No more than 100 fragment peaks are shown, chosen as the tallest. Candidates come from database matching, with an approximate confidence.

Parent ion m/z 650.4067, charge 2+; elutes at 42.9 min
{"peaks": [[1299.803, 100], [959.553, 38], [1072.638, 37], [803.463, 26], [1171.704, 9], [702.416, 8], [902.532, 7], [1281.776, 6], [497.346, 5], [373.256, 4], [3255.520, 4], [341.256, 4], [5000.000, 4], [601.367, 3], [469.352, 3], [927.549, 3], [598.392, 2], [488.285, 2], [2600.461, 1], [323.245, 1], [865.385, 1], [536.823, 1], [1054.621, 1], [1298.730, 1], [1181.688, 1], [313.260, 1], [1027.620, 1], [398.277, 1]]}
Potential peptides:
1) KVIGVTTLDVVR (prob. 99%)
Molecular formula: C58H106N16O17
Calculated monoisotopic mass: 1298.7922 Da
Intensity explained: 93%
Neutral mass: 1298.799 Da
Matched peaks: 313.260: a3, 323.245: b3-H2O, 341.256: b3, 373.256: y3, 398.277: b4, 469.352: a5, 488.285: y4, 497.346: b5, 536.823: y10²⁺, 598.392: b6, 601.367: y5, 702.416: y6, 803.463: y7, 902.532: y8, 927.549: b9, 959.553: y9, 1054.621: y10-H2O, 1072.638: y10, 1171.704: y11, 1299.803: parent

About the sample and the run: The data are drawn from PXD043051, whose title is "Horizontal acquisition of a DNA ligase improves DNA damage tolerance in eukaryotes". Sample from Adineta vaga. Conditions of this sample: material: whole animal soluble protein extract. Protease used: trypsin. The peptides were measured on timsTOF Pro.